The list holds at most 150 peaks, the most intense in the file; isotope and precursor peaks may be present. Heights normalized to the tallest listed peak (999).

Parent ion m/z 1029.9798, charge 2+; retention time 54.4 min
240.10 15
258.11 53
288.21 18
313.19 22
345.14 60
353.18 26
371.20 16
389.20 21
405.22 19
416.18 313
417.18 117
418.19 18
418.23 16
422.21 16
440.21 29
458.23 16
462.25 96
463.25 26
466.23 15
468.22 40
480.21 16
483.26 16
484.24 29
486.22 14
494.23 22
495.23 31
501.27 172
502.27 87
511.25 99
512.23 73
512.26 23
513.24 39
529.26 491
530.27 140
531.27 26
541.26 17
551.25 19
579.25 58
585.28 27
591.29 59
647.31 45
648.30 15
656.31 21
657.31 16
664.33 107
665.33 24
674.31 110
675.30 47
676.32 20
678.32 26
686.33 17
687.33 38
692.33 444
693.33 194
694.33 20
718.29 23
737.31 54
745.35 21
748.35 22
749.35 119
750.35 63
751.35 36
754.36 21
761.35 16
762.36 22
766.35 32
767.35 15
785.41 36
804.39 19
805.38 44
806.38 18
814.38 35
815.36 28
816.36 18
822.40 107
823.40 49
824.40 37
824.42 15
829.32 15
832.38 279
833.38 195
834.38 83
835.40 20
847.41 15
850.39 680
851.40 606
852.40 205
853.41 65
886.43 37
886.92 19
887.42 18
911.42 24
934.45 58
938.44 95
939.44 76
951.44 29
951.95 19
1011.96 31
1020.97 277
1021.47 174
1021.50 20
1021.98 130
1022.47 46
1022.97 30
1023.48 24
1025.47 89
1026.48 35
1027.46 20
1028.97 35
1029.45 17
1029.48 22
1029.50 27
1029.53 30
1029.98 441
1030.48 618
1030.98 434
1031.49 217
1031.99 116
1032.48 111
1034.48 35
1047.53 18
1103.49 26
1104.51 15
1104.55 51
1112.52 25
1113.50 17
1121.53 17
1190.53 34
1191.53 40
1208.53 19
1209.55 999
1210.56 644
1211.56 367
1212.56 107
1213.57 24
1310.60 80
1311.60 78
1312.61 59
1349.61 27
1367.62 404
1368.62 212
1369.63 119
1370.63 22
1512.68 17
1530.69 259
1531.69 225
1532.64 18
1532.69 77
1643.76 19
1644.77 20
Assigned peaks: 288.21: y(2), 462.25: y(3), 591.29: y(4), 754.36: y(5), 938.44: y(7), 1025.47: y(8), 1112.52: y(9), 1209.55: y(10), 1310.60: y(11), 1367.62: y(12), 1530.69: y(13), 1643.76: y(14), 822.40: y(14)²⁺, 886.43: y(15)²⁺, 416.18: b(4), 529.26: b(5), 692.33: b(6), 749.35: b(7), 850.39: b(8), 1034.48: b(10), 1121.53: b(11), 1208.53: b(12), 1349.61: y(12)-H2O, 1512.68: y(13)-H2O, 511.25: b(5)-H2O, 512.23: b(5)-NH3, 674.31: b(6)-H2O, 675.30: b(6)-NH3, 832.38: b(8)-H2O, 1103.49: b(11)-H2O, 1190.53: b(12)-H2O, 1191.53: b(12)-NH3, 501.27: a(5), 664.33: a(6), 1020.97: p-H2O²⁺, 1029.98: p²⁺, 258.11: internal EQ, 345.14: internal SEQ, 353.18: internal EQI-H2O, 371.20: internal EQI, 405.22: internal QIY, 417.18: internal EC(+71.04)L, 418.19: internal EC(+71.04)L iso1, 463.25: y(3) iso1, 502.27: a(5) iso1, 512.26: b(5)-H2O iso1, 513.24: b(5)-NH3 iso1, 530.27: b(5) iso1, 665.33: a(6) iso1, 693.33: b(6) iso1, 694.33: b(6) iso2, 750.35: b(7) iso1, 751.35: b(7) iso2, 833.38: b(8)-H2O iso1, 834.38: b(8)-H2O iso2, 851.40: b(8) iso1, 852.40: b(8) iso2, 853.41: b(8) iso3, 939.44: y(7) iso1, 1021.47: p-H2O²⁺ iso1, 1021.98: p-H2O²⁺ iso2, 1026.48: y(8) iso1, 1030.48: p²⁺ iso1, 1030.98: p²⁺ iso2, 1031.49: p²⁺ iso3, 1104.51: b(11)-H2O iso1, 1210.56: y(10) iso1, 1211.56: y(10) iso2, 1212.56: y(10) iso3, 1311.60: y(11) iso1, 1312.61: y(11) iso2, 1368.62: y(12) iso1, 1369.63: y(12) iso2, 1370.63: y(12) iso3, 1531.69: y(13) iso1, 1532.69: y(13) iso2, 1644.77: y(14) iso1
Suggested sequence: ASEQIYGTPSSSPYEC(+71.04)LR (firm)
Mods: propionamide on C16
Elemental formula: C88H135N23O32S
Monoisotopic mass: 2057.9364 Da
Matched intensity: 85%
Source protein: Dynactin subunit 1 (DCTN1, Q14203)
Location: 873-890
Precursor neutral mass: 2057.945 Da
Order not fixed by the main ion series: A1-E3, L17-R18

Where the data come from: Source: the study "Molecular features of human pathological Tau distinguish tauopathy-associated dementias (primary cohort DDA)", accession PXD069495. Source organism: Homo sapiens. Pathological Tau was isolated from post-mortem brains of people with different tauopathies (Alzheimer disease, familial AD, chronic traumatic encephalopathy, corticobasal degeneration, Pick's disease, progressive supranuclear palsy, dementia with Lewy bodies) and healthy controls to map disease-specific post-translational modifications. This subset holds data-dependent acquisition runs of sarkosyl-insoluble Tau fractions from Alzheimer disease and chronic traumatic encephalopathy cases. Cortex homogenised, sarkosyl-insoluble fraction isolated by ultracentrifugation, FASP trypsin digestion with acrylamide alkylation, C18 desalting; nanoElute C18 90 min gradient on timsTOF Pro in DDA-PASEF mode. Experimental condition: material: cerebral cortex; clinical group: Alzheimer disease; extract: sarkosyl-insoluble fraction. The sample was digested using trypsin. Which instrument? timsTOF Pro.